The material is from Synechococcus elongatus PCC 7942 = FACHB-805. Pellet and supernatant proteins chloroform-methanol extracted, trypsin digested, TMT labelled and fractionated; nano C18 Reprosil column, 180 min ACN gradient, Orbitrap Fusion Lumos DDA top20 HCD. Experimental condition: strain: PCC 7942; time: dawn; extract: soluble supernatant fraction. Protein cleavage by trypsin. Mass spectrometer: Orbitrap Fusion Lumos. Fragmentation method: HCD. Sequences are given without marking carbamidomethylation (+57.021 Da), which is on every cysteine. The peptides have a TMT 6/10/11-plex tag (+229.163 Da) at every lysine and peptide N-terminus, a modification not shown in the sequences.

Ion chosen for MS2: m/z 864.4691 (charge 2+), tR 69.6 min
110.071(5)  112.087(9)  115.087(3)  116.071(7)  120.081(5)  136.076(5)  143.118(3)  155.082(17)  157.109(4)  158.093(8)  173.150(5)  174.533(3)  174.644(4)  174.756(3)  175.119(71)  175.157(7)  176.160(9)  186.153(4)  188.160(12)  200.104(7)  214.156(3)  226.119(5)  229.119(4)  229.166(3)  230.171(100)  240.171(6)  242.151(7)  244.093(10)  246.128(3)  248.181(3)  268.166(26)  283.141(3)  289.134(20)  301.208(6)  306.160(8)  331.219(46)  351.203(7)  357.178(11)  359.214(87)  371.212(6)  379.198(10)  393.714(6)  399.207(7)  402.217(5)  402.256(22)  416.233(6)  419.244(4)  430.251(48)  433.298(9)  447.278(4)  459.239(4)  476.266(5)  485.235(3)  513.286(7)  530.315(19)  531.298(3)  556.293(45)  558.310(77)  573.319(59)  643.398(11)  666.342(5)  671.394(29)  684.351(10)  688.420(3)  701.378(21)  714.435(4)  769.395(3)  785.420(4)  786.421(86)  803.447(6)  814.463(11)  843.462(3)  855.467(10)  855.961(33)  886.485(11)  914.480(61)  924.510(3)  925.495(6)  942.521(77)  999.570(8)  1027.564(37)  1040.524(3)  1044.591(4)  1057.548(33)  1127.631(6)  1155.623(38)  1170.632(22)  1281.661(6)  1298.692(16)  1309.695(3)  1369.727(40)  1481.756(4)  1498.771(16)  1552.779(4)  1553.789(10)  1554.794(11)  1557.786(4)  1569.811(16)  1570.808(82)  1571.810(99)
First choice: EAQIDQIQPGLMR [99%]
Elemental formula: C71[13C]4H127N20[15N]O23S; Monoisotopic mass: 1726.9239 Da; Bonds covered: 12 of 12; Observed mass: 1726.924 Da
Fragment assignments: 112.087 is immonium R-NH3; 155.082 is internal-PG; 157.109 is y1-H2O; 158.093 is y1-NH3; 175.119 is y1; 200.104 is internal-AQ; 214.156 is internal-QI-CO; 226.119 is internal-QP; 229.119 is internal-ID; 230.171 is whole tag; 242.151 is internal-QI; 244.093 is internal-DQ; 268.166 is internal-PGL; 283.141 is internal-QPG; 289.134 is y2-NH3; 306.160 is y2; 331.219 is a1; 357.178 is internal-QID; 359.214 is b1; 399.207 is internal-PGLM; 402.217 is y3-NH3; 402.256 is a2; 419.244 is y3; 430.251 is b2; 459.239 is y4-NH3; 476.266 is y4; 485.235 is internal-QIDQ; 530.315 is a3; 556.293 is y5-NH3; 558.310 is b3; 573.319 is y5; 643.398 is a4; 671.394 is b4; 684.351 is y6-NH3; 701.378 is y6; 769.395 is b5-NH3; 786.421 is b5; 814.463 is y7; 855.467 is prec-H2O++; 855.961 is prec-NH3++; 886.485 is a6; 914.480 is b6; 925.495 is y8-NH3; 942.521 is y8; 999.570 is a7; 1027.564 is b7; 1040.524 is y9-NH3; 1057.548 is y9; 1127.631 is a8; 1155.623 is b8; 1170.632 is y10; 1281.661 is y11-NH3; 1298.692 is y11; 1309.695 is b10; 1369.727 is y12